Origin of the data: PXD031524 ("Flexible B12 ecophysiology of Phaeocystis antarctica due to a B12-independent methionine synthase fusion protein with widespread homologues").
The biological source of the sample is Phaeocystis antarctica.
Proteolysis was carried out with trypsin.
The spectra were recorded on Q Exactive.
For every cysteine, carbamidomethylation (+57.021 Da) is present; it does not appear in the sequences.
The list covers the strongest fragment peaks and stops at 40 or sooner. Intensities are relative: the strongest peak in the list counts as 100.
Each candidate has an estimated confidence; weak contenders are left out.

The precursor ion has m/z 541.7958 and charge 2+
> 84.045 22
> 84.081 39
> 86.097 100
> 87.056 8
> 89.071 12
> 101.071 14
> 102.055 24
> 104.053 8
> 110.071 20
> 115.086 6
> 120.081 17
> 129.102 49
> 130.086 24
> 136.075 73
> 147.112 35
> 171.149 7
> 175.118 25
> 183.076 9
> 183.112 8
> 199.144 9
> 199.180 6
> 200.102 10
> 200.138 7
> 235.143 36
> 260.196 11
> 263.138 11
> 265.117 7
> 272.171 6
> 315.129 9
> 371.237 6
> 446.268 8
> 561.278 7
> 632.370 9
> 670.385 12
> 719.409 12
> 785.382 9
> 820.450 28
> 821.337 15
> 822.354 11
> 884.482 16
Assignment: VYTSSVTGLR (99%)
Modified residues: none
Molecular formula: C47H79N13O16
Monoisotopic mass: 1081.5768 Da
Precursor error: +0.3 ppm
Bond coverage: 5 of 9
From protein: Peptidase M16 N-terminal domain-containing protein (PANT1444_LOCUS13193, A0A7S0HT64)
Protein's organism: Phaeocystis antarctica
Interpreted peaks: Imm-L/I = 86.10, Imm-Y = 136.08, y1 = 175.12, a2 = 235.14, b2 = 263.14, int. YT = 265.12, y4 = 446.27, y6 = 632.37, y7 = 719.41, y8 = 820.45